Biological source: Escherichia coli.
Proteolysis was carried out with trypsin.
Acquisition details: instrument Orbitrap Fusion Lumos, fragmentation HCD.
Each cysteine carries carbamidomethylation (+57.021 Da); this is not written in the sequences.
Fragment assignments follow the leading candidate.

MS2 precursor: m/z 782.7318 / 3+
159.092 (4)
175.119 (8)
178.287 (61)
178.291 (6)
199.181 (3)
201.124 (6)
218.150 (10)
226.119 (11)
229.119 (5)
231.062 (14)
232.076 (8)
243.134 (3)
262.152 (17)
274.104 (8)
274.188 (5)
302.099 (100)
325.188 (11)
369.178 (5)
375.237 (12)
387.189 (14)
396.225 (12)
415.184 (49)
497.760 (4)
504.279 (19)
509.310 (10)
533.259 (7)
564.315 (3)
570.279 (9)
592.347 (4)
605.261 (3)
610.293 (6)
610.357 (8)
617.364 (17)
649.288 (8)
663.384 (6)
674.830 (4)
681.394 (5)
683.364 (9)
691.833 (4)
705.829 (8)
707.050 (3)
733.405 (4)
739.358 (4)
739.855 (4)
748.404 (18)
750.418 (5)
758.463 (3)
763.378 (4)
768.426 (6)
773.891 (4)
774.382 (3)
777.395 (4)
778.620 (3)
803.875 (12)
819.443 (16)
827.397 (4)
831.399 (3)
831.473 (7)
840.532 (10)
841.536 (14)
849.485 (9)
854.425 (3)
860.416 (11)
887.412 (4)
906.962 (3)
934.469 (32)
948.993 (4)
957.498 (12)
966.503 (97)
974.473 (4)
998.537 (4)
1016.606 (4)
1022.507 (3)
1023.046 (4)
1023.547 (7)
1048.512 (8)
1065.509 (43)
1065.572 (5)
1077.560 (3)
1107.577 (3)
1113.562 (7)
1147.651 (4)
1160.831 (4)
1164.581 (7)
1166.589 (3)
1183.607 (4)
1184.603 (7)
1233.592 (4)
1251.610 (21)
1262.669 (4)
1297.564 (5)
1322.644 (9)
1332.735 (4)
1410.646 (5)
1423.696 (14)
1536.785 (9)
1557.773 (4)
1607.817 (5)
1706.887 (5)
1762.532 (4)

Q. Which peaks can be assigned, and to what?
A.
m/z 175.119: y1 +R
m/z 262.152: y2 +S
m/z 375.237: y3 +L
m/z 504.279: y4 +E
m/z 617.364: y5 +L
m/z 748.404: y6 +M
m/z 819.443: y7 +A
m/z 934.469: y8 +D
m/z 1065.509: y9 +M
m/z 533.259: y9²⁺
m/z 1164.581: y10 +V
m/z 1251.610: y11 +S
m/z 1322.644: y12 +A
m/z 1423.696: y13 +T
m/z 1536.785: y14 +L
m/z 1607.817: y15 +A
m/z 1706.887: y16 +V
m/z 966.503: y18²⁺ +PQ
m/z 1023.046: y19²⁺ +I
m/z 231.062: b2 +DD
m/z 302.099: b3 +A
m/z 415.184: b4 +I
m/z 739.358: b7 +PQV
m/z 1233.592: y11-H2O
m/z 957.498: y18-H2O²⁺
m/z 1077.560: b11-H2O
m/z 274.104: a3
m/z 387.189: a4
m/z 201.124: int LS
m/z 226.119: int PQ
m/z 243.134: int LE
m/z 325.188: int PQV
m/z 396.225: int PQVA
m/z 509.310: int PQVAL
m/z 610.357: int PQVALT
m/z 1023.547: y19²⁺ M+1

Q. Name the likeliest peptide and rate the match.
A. DDAIPQVALTASVMDAMLELSR
Match confidence: confident, 99%

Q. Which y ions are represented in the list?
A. y1, y2, y3, y4, y5, y6, y7, y8, y9, y10, y11, y12, y13, y14, y15, y16, y18 and y19.

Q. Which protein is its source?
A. Arabinose 5-phosphate isomerase GutQ (gutQ, Q8X4S5), residues 206 to 227.

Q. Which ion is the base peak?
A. The peak at m/z 302.099 comes from b3, that is, the first 3 residues (DDA), charge 1+.

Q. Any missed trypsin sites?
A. No missed cleavages.